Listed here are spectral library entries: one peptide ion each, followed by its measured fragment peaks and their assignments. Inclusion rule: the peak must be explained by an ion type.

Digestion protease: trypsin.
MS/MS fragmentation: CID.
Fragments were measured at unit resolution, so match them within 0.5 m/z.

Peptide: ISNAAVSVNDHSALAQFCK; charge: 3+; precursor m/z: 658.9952
mz[486.18]=253 b10²⁺,
mz[556.23]=247 b6,
mz[710.26]=1000 y13²⁺,
mz[724.33]=205 b8-H2O,
mz[759.83]=863 y14²⁺,
mz[789.97]=272 b16²⁺,
mz[795.46]=849 y15²⁺,
mz[888.07]=799 y17²⁺,
mz[931.44]=310 y18²⁺
Posterior probability: 99%